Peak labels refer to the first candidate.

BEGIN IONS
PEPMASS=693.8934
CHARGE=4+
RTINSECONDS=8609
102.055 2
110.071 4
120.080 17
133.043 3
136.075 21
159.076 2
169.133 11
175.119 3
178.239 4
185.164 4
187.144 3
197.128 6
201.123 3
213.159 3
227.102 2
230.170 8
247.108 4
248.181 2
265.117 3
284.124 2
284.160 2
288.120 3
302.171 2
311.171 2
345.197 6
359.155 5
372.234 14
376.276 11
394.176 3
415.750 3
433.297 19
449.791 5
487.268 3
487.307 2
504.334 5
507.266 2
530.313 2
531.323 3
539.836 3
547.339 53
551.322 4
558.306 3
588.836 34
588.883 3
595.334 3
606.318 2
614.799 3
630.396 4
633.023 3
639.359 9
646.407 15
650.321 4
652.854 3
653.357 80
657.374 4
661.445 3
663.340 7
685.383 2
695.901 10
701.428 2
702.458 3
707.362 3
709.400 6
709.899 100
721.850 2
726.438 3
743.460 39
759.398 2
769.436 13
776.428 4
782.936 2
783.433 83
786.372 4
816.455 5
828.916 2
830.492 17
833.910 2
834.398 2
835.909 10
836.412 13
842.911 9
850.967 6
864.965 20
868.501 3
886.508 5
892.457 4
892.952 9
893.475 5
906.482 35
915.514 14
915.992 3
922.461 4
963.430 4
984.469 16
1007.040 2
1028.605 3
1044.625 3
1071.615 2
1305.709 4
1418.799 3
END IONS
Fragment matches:
- y1, 376.276
- y2, 433.297
- y3, 547.339
- y4, 646.407
- y5, 743.460
- y5^2, 372.234
- y6, 830.492
- y6^2, 415.750
- y8, 1044.625
- b1, 345.197
- b2, 702.458
- b4^2, 449.791
- b5^2, 531.323
- b6^2, 588.836
- b7, 1305.709
- b7^2, 653.357
- b8, 1418.799
- b8^2, 709.899
- b9^2, 783.433
- b10^2, 864.965
- y3-NH3, 530.313
- y5-NH3, 726.438
- b11-H2O^2, 906.482
- b13-NH3^2, 1007.040
- internal-PV-CO, 169.133
- internal-PV, 197.128
- internal-LS, 201.123
- internal-YT-H2O, 247.108
- internal-YT, 265.117
- internal-SPV, 284.160
- internal-TLS, 302.171
- internal-PVN, 311.171
- immonium E, 102.055
- immonium F, 120.080
- immonium Y, 136.075
- whole tag, 230.170
Top hit: [TMT6plex]-DK[TMT6plex]PVYDELFYTLSPVNGK[TMT6plex]
Probability: 0.99
PTMs: a TMT 6/10/11-plex tag on the N-terminus, a TMT 6/10/11-plex tag on K2 and a TMT 6/10/11-plex tag on K18 | Molecular formula: C121[13C]12H205N24[15N]3O36 | Monoisotopic mass: 2771.5354 Da | Explained intensity: 69% | Bond coverage: 15 of 17 | Protein match: EH domain containing 4 (EHD4, A0ABI7XMM9) | Protein's organism: Felis catus | Measured neutral mass: 2771.544 Da | Residues the ladder does not order: P3-V4, T11-L12

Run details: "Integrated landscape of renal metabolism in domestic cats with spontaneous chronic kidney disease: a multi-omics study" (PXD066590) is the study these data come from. The sample was prepared from Felis catus. Sample conditions: material: kidney medulla. For digestion, trypsin was used. The measurements were made on Orbitrap Fusion Lumos.